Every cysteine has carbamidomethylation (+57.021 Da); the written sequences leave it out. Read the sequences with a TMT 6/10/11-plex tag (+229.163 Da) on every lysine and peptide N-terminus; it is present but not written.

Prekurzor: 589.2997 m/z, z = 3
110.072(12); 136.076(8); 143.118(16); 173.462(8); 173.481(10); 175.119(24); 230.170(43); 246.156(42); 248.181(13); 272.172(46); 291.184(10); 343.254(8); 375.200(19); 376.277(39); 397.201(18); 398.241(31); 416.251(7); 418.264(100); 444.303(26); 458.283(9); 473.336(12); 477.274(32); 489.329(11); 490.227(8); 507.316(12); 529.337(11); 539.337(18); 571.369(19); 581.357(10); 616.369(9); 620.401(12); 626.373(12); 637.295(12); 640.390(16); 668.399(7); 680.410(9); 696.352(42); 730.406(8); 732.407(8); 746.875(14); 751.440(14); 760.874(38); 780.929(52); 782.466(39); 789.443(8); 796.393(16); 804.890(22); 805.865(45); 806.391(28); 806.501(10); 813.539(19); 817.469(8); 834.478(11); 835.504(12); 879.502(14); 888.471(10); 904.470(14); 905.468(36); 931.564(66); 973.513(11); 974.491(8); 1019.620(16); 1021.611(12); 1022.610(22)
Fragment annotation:
ion	m/z
y(1) +R	175.119
y(2) +A	246.156
y(3) +E	375.200
y(4) +D	490.227
y(5) +F	637.295
y(6)^2 +R	397.201
b(1) +W	416.251
b(2) +L	529.337
b(3) +S	616.369
b(4) +N	730.406
b(9)^2	696.352
b(10)^2 +E	760.874
b(11)^2 +A	796.393
cleaved tag	230.170
Call: WLSNQDRFDEAR - 0.99
PTMs: only the fixed ones
Theoretical neutral mass: 1764.8746 Da
Cleavages seen: 10 of 11
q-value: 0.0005

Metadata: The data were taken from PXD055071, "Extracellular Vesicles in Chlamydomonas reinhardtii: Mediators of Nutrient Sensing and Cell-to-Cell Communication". The analysed material came from Chlamydomonas reinhardtii. The digest was prepared with trypsin. Mass spectrometer Orbitrap Fusion, fragmentation HCD.